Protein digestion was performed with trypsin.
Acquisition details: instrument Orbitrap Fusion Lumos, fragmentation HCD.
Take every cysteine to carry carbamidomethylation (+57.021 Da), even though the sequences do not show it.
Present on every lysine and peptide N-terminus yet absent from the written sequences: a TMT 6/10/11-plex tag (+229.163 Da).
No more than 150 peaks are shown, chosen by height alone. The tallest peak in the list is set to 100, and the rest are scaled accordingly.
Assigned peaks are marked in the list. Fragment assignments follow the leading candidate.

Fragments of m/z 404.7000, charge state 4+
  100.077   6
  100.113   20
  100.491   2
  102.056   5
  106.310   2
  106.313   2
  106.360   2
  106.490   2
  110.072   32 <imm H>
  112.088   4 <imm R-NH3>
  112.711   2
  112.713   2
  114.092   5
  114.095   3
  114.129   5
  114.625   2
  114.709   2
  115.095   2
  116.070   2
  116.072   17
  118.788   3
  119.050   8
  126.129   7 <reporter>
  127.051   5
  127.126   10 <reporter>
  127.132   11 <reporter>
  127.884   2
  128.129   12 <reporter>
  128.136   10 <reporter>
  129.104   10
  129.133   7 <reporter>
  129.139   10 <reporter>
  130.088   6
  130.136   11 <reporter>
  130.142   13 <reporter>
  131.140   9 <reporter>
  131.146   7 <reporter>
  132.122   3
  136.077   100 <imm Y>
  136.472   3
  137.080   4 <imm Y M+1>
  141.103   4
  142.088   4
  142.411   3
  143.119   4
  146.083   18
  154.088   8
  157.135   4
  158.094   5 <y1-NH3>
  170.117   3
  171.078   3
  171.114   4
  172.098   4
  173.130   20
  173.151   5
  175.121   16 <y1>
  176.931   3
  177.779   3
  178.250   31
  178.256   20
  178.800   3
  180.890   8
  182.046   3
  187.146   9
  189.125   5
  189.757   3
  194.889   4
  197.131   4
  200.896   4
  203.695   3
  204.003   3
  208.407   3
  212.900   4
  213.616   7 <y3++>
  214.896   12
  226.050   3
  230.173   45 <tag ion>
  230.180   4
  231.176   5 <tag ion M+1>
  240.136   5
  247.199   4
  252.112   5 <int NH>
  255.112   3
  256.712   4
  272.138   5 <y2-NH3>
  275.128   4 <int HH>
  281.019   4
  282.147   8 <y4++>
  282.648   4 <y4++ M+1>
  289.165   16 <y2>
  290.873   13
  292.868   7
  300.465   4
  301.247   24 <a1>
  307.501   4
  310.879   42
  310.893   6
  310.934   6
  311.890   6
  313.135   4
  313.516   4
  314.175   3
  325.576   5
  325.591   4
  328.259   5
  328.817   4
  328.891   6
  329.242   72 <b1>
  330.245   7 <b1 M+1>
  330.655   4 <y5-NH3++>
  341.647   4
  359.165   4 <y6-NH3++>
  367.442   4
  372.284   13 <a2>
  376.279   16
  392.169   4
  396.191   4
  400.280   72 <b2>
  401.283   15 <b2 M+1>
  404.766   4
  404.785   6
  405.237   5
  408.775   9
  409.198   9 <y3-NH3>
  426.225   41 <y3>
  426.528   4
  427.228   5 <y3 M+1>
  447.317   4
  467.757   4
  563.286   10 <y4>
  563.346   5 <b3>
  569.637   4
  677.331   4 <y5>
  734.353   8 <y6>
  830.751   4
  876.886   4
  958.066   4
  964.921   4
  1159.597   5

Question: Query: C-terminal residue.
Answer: Arginine, symbol R.

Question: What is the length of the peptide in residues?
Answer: 12 residues.

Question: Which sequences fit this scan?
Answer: VAYGDM(ox)GNHHNR
Certainty: secure
Other contenders: nothing close

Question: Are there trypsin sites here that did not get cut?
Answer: Missed sites: 0.

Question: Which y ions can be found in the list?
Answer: y1, y2, y3, y4, y5 and y6.